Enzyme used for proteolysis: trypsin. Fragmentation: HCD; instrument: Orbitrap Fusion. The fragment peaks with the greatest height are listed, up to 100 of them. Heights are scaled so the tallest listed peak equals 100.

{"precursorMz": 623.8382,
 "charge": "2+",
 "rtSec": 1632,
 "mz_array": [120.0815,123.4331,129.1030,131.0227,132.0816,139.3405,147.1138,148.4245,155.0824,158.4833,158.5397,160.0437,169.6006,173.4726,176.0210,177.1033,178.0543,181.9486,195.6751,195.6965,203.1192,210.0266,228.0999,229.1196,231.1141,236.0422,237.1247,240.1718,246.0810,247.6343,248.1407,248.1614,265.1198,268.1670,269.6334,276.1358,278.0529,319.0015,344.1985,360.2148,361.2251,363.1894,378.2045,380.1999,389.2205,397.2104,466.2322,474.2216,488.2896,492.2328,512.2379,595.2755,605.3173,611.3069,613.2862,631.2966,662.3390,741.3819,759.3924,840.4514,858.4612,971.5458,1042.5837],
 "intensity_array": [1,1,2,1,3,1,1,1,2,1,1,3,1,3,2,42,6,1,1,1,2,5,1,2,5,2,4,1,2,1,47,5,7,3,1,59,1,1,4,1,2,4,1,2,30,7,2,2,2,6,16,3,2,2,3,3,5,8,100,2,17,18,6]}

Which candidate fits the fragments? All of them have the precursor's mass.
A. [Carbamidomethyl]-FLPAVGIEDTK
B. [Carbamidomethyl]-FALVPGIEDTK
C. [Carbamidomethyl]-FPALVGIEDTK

The answer is B, [Carbamidomethyl]-FALVPGIEDTK.

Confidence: 0.85
Annotation: {"120.08": "Imm-F", "129.10": "y1-H2O", "147.11": "y1", "155.08": "int(PG)", "177.10": "a1", "248.14": "a2", "248.16": "y2", "268.17": "int(PGI)", "276.14": "b2", "361.23": "a3", "363.19": "y3", "380.20": "y7(2+)", "389.22": "b3", "397.21": "int(PGIE)", "474.22": "y4-H2O", "488.29": "b4", "492.23": "y4", "512.24": "int(PGIED)", "605.32": "y5", "613.29": "int(PGIEDT)", "662.34": "y6", "741.38": "y7-H2O", "759.39": "y7", "840.45": "y8-H2O", "858.46": "y8", "971.55": "y9", "1042.58": "y10"}